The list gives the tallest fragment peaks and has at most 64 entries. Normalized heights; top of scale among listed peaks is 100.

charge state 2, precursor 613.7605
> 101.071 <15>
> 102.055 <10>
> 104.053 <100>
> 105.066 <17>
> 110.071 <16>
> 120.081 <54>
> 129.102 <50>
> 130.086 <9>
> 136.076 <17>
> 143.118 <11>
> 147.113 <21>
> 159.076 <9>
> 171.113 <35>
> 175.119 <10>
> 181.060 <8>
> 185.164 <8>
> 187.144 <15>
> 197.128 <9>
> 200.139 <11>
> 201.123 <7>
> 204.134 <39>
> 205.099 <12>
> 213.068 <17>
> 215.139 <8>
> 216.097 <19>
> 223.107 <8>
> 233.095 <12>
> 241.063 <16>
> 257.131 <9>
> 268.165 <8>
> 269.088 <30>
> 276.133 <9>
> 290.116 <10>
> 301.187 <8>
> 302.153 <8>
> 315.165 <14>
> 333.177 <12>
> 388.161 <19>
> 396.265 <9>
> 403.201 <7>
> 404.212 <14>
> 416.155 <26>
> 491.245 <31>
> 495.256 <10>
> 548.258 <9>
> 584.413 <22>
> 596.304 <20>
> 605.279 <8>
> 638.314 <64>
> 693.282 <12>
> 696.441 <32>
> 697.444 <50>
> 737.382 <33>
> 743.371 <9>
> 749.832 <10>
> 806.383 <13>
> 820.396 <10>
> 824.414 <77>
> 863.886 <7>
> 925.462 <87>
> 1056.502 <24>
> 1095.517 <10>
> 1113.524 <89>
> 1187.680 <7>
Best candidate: C(+39.99)PENFTYQGK
ID confidence: likely, 75%
Alternatives: something unlisted (long shot, 25%)
Fragment assignments: [(147.113, "y1"), (204.134, "y2"), (495.256, "y4"), (596.304, "y5"), (743.371, "y6"), (241.063, "b2"), (129.102, "y1-H2O"), (130.086, "y1-NH3"), (315.165, "y3-NH3"), (213.068, "a2"), (101.071, "imm(Q)"), (102.055, "imm(E)"), (120.081, "imm(F)"), (136.076, "imm(Y)")]

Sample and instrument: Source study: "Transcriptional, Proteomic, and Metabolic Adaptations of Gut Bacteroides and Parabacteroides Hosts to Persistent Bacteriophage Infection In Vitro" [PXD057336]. The study asks how gut Bacteroides and Parabacteroides hosts adapt to persistent phage infection (crAss-like and other phages), allowing phage and host to coexist. Four phage-host pairs were serially co-cultured with phage, or without phage as controls, for 5 days in FAB medium, with 4 biological replicates each. Cell pellets and culture supernatants were collected at mid-log phase on day 5 for proteomics. Digestion of the proteins employed trypsin. How were the spectra acquired? On Orbitrap Exploris 480, using HCD.